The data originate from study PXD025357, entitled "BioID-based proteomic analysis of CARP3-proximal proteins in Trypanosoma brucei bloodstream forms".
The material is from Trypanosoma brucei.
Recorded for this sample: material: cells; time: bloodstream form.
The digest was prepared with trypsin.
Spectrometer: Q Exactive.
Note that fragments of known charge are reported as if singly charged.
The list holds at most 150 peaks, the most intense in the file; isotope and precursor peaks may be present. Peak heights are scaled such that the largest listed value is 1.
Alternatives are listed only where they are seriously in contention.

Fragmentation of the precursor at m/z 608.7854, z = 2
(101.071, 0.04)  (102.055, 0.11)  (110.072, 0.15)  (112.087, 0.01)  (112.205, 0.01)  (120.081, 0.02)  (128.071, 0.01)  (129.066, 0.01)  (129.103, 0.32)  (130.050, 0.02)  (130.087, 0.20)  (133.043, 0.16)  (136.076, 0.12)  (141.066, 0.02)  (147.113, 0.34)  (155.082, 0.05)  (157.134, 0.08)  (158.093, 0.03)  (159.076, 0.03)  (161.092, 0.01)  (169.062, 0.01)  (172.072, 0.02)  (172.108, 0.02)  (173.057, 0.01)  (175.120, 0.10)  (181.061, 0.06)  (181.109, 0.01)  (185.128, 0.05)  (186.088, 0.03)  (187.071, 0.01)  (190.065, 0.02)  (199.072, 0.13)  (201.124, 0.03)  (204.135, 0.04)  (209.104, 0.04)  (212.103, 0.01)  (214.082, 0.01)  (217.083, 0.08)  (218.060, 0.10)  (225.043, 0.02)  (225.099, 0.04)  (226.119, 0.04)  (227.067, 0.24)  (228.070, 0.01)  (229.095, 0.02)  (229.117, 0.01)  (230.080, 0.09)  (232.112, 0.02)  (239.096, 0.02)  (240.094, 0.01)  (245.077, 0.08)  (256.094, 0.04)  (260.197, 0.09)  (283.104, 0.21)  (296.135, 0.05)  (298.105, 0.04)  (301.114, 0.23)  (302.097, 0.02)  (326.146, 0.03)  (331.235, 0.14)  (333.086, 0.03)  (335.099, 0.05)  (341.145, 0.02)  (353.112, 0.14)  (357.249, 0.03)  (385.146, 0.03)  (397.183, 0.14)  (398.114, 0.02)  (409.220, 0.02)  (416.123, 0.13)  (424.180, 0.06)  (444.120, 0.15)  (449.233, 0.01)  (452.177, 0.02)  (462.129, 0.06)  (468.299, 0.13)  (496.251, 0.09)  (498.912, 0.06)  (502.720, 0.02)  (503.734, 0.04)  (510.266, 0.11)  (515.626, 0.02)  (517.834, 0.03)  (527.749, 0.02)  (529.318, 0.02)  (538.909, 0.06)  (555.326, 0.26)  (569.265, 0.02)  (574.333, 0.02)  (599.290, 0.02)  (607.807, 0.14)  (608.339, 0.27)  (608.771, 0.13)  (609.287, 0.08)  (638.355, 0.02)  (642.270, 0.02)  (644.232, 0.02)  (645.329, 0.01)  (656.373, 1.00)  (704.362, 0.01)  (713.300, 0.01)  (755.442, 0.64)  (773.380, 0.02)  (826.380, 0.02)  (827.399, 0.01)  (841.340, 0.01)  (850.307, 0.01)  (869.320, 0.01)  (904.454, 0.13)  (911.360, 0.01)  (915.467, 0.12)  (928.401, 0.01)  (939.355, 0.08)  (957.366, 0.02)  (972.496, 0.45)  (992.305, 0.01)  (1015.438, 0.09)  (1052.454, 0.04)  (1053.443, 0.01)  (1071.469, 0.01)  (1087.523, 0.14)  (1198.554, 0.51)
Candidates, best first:
1. EDGC(cam)VTSHALK: near certain, 99%
PTMs: carbamidomethylation on C4 | Calculated monoisotopic mass: 1215.5554 Da | Precursor mass error: +0.7 ppm | Matched intensity: 58% | Bonds covered: 10 of 10 | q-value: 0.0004 | Protein: Flagellar attachment zone protein 1 conserved domain-containing protein (1F7.250, Q586D0) | Species: Trypanosoma brucei | Measured neutral mass: 1215.556 Da | Residues whose order the peaks leave open: none
Peak annotations:
102.06	a1
110.07	immonium H
129.10	y1-18
130.09	y1-17
133.04	immonium C(cam)
147.11	y1
157.13	int AL-28
173.06	int DG
181.11	int HA-28
185.13	int AL
190.07	int GC(cam)-28
201.12	int VT
209.10	int HA
217.08	a2
218.06	int GC(cam)
225.10	int SH
227.07	b2-18
228.07	b2-18 isotope
245.08	b2
260.20	y2
296.14	int SHA
302.10	b3
326.15	int TSH
331.24	y3
333.09	int DGC(cam)
397.18	int TSHA
409.22	int SHAL
444.12	b4-18
449.23	y8-18^2+
462.13	b4
468.30	y4
555.33	y5
644.23	b6-18
656.37	y6
755.44	y7
915.47	y8
939.36	b9-18
957.37	b9
972.50	y9
1052.45	b10-18
1087.52	y10